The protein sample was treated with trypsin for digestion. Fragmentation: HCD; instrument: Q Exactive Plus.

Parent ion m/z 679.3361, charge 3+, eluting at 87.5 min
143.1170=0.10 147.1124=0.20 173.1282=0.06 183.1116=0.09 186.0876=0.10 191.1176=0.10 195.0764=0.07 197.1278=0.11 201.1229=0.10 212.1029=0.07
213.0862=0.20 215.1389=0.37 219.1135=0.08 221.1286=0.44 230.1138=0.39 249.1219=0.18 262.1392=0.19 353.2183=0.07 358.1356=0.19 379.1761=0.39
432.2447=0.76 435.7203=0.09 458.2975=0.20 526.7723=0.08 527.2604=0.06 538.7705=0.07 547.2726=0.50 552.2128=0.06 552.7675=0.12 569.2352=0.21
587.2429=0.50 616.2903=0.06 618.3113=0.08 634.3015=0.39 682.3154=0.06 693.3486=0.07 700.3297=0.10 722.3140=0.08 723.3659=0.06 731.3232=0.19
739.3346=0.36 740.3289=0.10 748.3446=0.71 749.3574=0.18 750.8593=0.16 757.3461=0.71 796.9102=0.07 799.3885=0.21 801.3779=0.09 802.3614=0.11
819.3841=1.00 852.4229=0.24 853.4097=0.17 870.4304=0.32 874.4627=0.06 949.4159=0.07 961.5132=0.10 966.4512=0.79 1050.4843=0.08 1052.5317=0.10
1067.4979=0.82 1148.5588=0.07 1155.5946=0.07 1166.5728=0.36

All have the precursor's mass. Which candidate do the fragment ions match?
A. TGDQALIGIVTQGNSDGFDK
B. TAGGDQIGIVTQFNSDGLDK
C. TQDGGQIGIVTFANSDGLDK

C, that is, TQDGGQIGIVTFANSDGLDK. b and y ions that find a matching peak: 2 for A, 8 for B and 15 for C.

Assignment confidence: near certain
Ion assignments:
- 819.3841: y8
- 1067.4979: y10
- 966.4512: y9
- 432.2447: y4
- 748.3446: y7
- 757.3461: b8
- 587.2429: b6
- 547.2726: y5
- 221.1286: int(TF-28)
- 634.3015: y6
- 230.1138: b2
- 739.3346: b8-18
- 1166.5728: y11
- 870.4304: b9
- 852.4229: b9-18
- 569.2352: b6-18
- 147.1124: y1
- 213.0862: b2-17
- 731.3232: y7-17
- 358.1356: int(QDGG)
- 262.1392: y2
- 249.1219: int(TF)
- 853.4097: b9-17
- 802.3614: y8-17
- 201.1229: int(VT)
- 700.3297: b7
- 740.3289: b8-17
- 186.0876: int(GQ)
- 191.1176: int(FA-28)
- 1052.5317: b11-18
- 183.1116: int(VT-18)
- 801.3779: y8-18
- 1050.4843: y10-17
- 219.1135: int(FA)
- 1148.5588: y11-18
- 949.4159: y9-17
- 212.1029: b2-18
- 682.3154: b7-18
- 616.2903: y6-18
- 173.1282: int(VT-28)